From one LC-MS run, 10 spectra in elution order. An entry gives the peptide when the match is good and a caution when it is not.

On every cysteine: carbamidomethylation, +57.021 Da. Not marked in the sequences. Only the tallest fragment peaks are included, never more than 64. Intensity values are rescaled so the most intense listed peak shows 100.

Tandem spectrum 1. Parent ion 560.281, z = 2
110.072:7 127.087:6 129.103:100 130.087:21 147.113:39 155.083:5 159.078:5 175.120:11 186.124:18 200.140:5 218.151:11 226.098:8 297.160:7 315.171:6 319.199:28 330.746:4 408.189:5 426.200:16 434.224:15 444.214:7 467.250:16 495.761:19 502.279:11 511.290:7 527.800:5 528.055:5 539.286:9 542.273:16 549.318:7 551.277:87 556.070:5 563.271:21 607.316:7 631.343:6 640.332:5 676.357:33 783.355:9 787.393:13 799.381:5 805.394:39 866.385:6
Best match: EGKELEDTAK
Estimated probability: 0.99
PTMs: none; Molecular formula: C46H78N12O20; Calculated mass: 1118.5455 Da; Bond coverage: 9 of 9; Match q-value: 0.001
Fragment ions: 129.103: y1-H2O, 130.087: y1-NH3, 147.113: y1, 159.078: a2, 186.124: internal-GK, 200.140: y2-H2O, 218.151: y2, 297.160: b3-H2O, 315.171: b3, 319.199: y3, 426.200: b4-H2O, 434.224: y4, 444.214: b4, 467.250: y8++, 495.761: y9++, 539.286: b5-H2O, 551.277: parent-H2O++, 563.271: y5, 676.357: y6, 783.355: b7-H2O, 787.393: y7-H2O, 805.394: y7

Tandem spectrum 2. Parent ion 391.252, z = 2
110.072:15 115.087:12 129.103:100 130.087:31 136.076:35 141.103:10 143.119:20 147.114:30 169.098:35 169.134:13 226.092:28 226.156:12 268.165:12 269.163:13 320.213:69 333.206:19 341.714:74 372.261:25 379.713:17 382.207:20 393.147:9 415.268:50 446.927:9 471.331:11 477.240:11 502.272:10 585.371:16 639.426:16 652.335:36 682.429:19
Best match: unidentified

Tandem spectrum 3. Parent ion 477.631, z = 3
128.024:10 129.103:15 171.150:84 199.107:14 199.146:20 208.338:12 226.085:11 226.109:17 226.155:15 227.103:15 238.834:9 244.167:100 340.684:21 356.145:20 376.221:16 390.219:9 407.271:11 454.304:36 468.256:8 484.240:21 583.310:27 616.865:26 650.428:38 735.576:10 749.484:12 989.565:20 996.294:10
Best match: VVPEEKVPVPIPK
Estimated probability: 0.90
PTMs: none; Molecular formula: C68H115N15O18; Calculated mass: 1429.8545 Da; Bond coverage: 5 of 12; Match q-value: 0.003
Fragment ions: 129.103: y1-H2O, 171.150: a2, 199.107: internal-PE-CO, 199.146: b2, 226.155: y2-H2O, 227.103: internal-PE, 244.167: y2, 356.145: internal-PEE, 454.304: y4, 484.240: internal-PEEK, 583.310: internal-PEEKV, 616.865: y11++, 650.428: y6, 749.484: y7

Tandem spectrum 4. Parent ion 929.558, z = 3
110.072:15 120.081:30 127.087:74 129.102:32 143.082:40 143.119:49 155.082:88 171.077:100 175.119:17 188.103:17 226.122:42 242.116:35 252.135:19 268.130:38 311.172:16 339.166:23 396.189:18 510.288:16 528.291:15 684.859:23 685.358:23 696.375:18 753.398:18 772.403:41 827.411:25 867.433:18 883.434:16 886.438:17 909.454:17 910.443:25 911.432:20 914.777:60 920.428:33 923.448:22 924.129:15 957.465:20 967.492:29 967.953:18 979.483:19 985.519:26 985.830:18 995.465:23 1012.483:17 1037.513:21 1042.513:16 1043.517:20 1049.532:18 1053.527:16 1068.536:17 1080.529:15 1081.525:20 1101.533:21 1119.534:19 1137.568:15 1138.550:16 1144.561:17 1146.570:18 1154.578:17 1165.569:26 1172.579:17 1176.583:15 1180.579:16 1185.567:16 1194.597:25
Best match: no peptide assigned

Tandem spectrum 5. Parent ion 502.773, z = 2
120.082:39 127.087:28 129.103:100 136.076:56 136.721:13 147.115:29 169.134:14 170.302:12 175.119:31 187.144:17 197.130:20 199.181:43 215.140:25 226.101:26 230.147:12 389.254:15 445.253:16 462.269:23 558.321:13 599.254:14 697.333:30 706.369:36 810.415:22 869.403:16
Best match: no peptide assigned

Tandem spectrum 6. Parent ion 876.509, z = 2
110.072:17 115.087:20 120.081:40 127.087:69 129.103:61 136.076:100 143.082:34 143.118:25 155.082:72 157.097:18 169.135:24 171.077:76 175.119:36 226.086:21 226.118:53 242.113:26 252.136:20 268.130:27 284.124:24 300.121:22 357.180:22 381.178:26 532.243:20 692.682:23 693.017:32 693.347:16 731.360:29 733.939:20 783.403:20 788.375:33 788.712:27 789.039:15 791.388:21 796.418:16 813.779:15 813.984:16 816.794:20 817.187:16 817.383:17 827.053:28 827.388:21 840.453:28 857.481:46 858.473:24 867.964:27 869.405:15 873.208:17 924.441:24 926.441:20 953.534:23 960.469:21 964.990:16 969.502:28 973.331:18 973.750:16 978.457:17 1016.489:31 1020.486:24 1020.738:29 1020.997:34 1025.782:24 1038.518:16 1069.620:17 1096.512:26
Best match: VGEAVNLVIPFQGRPR
Estimated probability: 0.90
PTMs: none; Molecular formula: C79H130N24O21; Calculated mass: 1750.9842 Da; Bond coverage: 6 of 15; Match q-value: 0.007
Fragment ions: 120.081: Imm-F, 129.103: a2, 157.097: b2, 175.119: y1, 268.130: b3-H2O, 357.180: b4, 733.939: y13++, 840.453: y7-NH3, 857.481: y7, 953.534: y8-NH3, 1069.620: y9

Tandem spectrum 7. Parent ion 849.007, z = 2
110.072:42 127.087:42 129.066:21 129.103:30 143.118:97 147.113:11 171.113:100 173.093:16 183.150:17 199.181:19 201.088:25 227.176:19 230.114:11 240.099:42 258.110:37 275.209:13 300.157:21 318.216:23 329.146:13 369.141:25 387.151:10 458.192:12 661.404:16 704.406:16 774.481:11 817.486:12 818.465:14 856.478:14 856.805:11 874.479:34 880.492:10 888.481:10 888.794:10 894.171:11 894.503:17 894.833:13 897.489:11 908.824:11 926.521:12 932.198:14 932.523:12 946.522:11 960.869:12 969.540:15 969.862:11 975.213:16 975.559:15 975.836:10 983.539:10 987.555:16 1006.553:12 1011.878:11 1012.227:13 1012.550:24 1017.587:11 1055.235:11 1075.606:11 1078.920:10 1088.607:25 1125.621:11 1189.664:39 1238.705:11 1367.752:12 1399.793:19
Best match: LIAPITTLTTQQIQR
Estimated probability: 0.90
PTMs: none; Molecular formula: C75H133N21O23; Calculated mass: 1695.9883 Da; Bond coverage: 6 of 14; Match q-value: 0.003
Fragment ions: 199.181: a2, 227.176: b2, 856.478: y7-H2O, 874.479: y7, 969.540: y8-H2O, 987.555: y8, 1088.607: y9, 1189.664: y10, 1399.793: y12

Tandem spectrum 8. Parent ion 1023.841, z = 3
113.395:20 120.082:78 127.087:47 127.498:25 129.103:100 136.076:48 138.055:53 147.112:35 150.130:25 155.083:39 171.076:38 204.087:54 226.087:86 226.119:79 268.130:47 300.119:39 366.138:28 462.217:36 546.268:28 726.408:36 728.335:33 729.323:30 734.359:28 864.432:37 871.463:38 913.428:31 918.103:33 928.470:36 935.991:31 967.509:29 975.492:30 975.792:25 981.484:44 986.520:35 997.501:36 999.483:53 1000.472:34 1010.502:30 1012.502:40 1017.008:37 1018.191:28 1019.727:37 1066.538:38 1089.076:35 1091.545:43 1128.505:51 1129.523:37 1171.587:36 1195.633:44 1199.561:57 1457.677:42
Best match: KQIEQEKSELQASLEEAEASLEHEEGK
Estimated probability: 0.90
PTMs: none; Molecular formula: C128H209N35O52; Calculated mass: 3068.4786 Da; Bond coverage: 8 of 26; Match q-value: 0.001
Fragment ions: 129.103: y1-H2O, 147.112: y1, 462.217: y4, 728.335: y6, 729.323: y13++, 871.463: b15++, 935.991: b16++, 999.483: y9, 1128.505: y10, 1171.587: b21++, 1195.633: b10-H2O, 1199.561: y11

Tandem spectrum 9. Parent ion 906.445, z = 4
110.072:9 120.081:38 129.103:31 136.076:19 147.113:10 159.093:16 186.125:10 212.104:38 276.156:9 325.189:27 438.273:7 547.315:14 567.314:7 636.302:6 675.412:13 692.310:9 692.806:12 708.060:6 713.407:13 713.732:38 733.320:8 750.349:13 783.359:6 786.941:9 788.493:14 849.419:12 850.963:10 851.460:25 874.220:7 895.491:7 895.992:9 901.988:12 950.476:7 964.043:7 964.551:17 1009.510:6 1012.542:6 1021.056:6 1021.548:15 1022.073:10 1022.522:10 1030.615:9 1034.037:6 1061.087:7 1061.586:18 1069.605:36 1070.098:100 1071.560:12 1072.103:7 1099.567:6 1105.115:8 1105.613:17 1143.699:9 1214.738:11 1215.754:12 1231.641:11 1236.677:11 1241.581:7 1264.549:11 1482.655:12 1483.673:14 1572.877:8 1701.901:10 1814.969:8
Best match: FQHNNAATEDLWESLEYASGKPIAAVMNTWTK
Estimated probability: 0.60
Fragment ions: 110.072: Imm-H, 120.081: Imm-F, 129.103: y1-H2O, 136.076: Imm-Y, 147.113: y1, 159.093: Imm-W, 783.359: b7, 950.476: y8, 1034.037: y19++, 1231.641: y11

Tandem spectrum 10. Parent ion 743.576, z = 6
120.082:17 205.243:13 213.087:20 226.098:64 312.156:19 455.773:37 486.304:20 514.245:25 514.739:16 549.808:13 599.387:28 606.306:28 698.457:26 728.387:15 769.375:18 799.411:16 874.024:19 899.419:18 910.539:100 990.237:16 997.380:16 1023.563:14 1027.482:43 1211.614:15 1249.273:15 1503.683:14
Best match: NADRAELEQIAYEPSLVFSPTEFRTVALTAILPDVITPIR
Estimated probability: 0.60
Fragment ions: 120.082: Imm-F, 213.087: internal-PD, 312.156: internal-PDV, 455.773: y8++, 486.304: y4, 514.245: b9++, 599.387: y5, 606.306: b11++, 698.457: y6, 899.419: b8, 910.539: y8, 1027.482: b9, 1211.614: b11

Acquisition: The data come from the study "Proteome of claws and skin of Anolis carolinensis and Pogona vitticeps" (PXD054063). Species in the dataset: Anolis carolinensis and Pogona vitticeps. Sample details: material: back skin. The enzyme used for digestion was trypsin. Mass spectrometer: Orbitrap Exploris 480. Fragmentation method: HCD.